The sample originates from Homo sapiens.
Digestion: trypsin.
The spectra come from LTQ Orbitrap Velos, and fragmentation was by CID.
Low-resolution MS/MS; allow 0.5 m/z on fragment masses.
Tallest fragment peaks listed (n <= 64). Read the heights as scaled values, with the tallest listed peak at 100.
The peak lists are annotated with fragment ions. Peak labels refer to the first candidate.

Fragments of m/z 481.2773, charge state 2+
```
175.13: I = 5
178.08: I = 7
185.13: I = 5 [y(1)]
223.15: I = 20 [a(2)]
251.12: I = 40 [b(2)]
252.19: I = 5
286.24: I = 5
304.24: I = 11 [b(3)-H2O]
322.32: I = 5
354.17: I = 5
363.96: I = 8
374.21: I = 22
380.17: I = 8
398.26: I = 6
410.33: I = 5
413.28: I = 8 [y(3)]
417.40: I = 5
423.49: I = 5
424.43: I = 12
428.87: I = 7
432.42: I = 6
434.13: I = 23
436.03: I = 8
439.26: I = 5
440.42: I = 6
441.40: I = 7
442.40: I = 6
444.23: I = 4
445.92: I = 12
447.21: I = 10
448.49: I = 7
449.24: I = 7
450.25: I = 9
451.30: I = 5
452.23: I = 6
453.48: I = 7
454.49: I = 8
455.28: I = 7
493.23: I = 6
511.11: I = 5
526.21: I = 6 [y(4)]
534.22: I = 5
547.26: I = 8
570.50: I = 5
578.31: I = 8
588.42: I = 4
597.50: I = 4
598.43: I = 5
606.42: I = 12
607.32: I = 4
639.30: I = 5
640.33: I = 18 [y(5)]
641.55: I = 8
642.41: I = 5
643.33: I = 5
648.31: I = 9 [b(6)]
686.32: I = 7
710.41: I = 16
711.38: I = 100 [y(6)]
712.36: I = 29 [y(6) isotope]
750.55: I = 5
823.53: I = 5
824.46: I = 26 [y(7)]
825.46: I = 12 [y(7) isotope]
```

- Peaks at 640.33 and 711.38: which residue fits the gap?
  For a gap of 71.05, the match is alanine (A), with residue mass 71.04.

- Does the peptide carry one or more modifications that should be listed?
  Yes, modified as follows: a heavy SILAC label on R8.

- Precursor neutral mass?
  960.540 Da, obtained as 2 × (m/z − 1.00728).

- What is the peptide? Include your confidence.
  HLANIVER(+10)
P(correct): 0.99

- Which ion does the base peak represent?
  It is y(6) at m/z 711.38: the last 6 residues (ANIVER), charge 1+.

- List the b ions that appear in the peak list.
  b2 and b6.

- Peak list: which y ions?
  y1, y3, y4, y5, y6 and y7.